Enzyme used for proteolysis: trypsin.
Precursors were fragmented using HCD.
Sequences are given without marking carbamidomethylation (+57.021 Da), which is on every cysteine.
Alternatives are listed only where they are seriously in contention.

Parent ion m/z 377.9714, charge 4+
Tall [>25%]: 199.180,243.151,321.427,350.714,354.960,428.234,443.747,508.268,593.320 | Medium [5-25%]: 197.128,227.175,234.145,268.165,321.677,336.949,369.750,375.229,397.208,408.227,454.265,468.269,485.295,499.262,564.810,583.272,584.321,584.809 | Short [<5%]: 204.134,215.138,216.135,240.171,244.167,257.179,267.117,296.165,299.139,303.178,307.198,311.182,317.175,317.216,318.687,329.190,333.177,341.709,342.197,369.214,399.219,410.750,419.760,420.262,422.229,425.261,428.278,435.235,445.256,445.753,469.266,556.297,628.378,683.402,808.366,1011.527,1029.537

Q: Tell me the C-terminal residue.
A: R, arginine.

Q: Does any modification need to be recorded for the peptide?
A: No.

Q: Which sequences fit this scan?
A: LLPGLEADSKPGRR
Confidence: 99%

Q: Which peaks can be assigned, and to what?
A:
199.18 → a2+
216.14 → internal SK
227.18 → b2+
234.15 → y6+++
243.15 → y4++
268.17 → internal LPG
296.17 → y8+++
307.20 → y5++
311.18 → internal PGR
321.43 → y12++++
321.68 → y12++++ isotope
341.71 → y6-H2O++
342.20 → y6-NH3++
350.71 → y6++
397.21 → internal PGLE
399.22 → y7-H2O++
408.23 → y7++
428.23 → y12+++
435.24 → y8-NH3++
443.75 → y8++
468.27 → y4-NH3+
485.30 → y4+
499.26 → y9-H2O++
508.27 → y9++
556.30 → y10-NH3++
564.81 → y10++
583.27 → internal PGLEAD
584.81 → y11-NH3++
593.32 → y11++